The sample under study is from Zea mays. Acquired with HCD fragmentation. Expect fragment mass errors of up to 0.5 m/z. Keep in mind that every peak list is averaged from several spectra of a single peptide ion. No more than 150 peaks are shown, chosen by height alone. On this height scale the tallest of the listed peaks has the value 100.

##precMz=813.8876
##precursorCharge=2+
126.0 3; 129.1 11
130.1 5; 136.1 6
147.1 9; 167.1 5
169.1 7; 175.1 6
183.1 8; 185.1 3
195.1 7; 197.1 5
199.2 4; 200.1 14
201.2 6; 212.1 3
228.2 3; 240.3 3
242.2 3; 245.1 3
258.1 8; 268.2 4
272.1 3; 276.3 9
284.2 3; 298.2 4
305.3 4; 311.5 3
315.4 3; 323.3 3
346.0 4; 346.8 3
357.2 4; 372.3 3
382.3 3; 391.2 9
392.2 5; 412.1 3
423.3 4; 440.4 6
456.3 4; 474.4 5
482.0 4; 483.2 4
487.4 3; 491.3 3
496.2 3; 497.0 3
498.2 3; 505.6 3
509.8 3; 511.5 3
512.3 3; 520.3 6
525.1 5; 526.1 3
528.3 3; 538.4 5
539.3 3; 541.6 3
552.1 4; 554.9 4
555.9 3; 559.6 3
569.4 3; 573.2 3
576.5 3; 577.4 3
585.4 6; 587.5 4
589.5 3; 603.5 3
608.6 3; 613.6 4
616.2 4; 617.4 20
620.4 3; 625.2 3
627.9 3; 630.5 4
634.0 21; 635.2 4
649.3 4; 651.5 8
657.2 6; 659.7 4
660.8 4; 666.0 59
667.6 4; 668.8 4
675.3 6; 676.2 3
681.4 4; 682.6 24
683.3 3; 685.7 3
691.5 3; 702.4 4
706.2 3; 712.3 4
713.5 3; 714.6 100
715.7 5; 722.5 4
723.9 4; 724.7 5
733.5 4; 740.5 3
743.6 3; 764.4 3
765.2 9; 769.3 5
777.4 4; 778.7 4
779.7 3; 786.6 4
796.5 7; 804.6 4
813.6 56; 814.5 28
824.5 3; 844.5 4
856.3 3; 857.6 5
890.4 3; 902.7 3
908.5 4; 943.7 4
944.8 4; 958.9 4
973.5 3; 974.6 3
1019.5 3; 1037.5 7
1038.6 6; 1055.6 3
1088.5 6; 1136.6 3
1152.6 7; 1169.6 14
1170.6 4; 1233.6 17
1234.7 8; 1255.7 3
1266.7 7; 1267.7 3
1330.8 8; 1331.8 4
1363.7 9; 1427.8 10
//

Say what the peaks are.
147.1: y1 | 276.3: y2 | 391.2: y3 | 538.4: y4 | 651.5: y5 | 908.5: y7 | 1037.5: y8 | 1136.6: y9 | 1233.6: y10 | 617.4: y10++ | 666.0: y11++ | 1427.8: y12 | 714.6: y12++ | 200.1: b2 | 491.3: b5 | 129.1: y1-H2O | 890.4: y7-H2O | 1019.5: y8-H2O | 183.1: b2-NH3 | 1234.7: y10 isotope

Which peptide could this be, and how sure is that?
AQPPPVEEQIM(ox)DEK
Confidence in the match: 99%
Runners-up: -

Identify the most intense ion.
What appears at m/z 714.6 is y12++, namely the last 12 residues (PPPVEEQIMDEK), charge 2+.

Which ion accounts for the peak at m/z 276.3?
That's y2 at m/z 276.3, in other words the last 2 residues (EK), charge 1+.